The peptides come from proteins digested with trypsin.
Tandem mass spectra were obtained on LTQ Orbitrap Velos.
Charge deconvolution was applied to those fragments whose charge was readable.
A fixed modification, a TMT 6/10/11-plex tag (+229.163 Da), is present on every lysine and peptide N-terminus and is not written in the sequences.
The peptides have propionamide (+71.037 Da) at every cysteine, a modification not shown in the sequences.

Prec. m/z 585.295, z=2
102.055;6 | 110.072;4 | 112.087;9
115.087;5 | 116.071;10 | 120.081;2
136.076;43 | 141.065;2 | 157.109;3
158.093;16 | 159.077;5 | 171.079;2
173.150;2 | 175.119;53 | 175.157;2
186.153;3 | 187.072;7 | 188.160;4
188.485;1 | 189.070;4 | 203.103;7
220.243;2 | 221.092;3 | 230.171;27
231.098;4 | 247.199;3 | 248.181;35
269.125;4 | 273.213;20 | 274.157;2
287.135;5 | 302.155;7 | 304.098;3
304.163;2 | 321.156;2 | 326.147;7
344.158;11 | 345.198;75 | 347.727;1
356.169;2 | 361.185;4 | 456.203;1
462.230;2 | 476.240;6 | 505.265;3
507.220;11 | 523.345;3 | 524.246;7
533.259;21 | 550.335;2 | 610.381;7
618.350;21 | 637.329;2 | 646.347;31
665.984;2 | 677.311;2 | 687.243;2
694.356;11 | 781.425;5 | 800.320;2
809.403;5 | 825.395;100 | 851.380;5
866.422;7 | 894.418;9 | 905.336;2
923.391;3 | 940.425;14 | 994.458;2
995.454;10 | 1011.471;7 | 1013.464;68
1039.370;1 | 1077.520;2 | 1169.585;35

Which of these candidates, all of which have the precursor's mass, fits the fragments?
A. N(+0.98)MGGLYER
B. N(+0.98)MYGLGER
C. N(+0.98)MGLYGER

C - N(+0.98)MGLYGER. b and y ions matched in the spectrum: 10 for A, 10 for B and 13 for C.

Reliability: 99%
Peak assignments:
y7 825.395
b1 345.198
y1 175.119
imm. Y 136.076
precursor 1169.585
b4 646.347
whole tag 230.171
b3 533.259
a4 618.350
y1-NH3 158.093
y4-NH3 507.220
y3-NH3 344.158
y6 694.356
imm. R-NH3 112.087
b6 866.422
int(MGL) 302.155
int(GE) 187.072
y4 524.246
imm. E 102.055
b2 476.240
int(GE-CO) 159.077
y2-NH3 287.135
b5 809.403
y3 361.185
int(MG) 189.070
int(YG) 221.092
y1-H2O 157.109
a3 505.265
y2 304.163
y5 637.329